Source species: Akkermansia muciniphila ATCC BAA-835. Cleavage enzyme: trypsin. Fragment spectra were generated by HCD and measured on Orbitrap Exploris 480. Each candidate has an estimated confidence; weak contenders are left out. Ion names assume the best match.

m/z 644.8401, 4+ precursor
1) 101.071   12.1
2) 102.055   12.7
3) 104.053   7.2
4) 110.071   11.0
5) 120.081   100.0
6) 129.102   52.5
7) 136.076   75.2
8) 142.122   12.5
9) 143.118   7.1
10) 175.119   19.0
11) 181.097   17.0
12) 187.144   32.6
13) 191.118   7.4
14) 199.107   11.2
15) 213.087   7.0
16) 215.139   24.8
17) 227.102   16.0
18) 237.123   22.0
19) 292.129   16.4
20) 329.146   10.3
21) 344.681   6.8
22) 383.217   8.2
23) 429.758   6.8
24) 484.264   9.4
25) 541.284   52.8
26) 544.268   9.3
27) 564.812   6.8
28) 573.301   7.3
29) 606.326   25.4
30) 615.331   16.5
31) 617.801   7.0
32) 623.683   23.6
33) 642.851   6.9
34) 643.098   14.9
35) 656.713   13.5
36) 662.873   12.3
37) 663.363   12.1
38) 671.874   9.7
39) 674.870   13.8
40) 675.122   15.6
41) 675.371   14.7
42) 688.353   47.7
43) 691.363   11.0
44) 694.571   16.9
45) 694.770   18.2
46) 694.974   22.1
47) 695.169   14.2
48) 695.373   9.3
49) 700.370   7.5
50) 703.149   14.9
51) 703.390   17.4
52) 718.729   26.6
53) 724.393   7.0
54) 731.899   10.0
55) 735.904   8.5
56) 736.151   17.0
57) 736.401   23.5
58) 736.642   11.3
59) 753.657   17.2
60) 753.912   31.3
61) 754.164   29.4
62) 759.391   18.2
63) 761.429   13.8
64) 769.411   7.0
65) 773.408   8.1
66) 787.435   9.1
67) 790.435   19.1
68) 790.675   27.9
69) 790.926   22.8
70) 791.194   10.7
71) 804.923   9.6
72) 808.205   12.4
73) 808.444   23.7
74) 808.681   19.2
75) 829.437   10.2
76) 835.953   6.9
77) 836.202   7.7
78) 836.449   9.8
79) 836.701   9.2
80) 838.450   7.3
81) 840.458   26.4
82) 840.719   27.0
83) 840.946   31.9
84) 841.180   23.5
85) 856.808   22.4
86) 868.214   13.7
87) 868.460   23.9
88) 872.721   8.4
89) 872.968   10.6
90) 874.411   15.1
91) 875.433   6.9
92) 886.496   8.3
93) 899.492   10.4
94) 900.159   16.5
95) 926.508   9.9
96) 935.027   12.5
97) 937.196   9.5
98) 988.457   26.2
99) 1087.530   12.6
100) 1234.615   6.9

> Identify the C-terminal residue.
Arginine (R).

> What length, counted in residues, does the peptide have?
24 residues.

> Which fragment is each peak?
175.119,y1
383.217,y3
484.264,y4
541.284,y5
181.097,y5^3+
688.353,y6
344.681,y6^2+
759.391,y7
874.411,y8
988.457,y9
1087.530,y10
544.268,y10^2+
1234.615,y11
617.801,y11^2+
227.102,b2
573.301,b5
773.408,b7
886.496,b8
564.812,b11^2+
615.331,b12^2+
671.874,b13^2+
926.508,b9-17
606.326,b12-18^2+
662.873,b13-18^2+
663.363,b13-17^2+
736.401,b14-18^2+
199.107,a2
329.146,internal-VND
102.055,Imm-E
110.071,Imm-H
120.081,Imm-F

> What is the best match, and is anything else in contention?
PEFAKSLLGNATLFVNDAFGTAHR
Certainty: 99%
Other possibilities: none

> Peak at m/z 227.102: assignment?
m/z 227.102: b2, the first 2 residues (PE), charge 1+.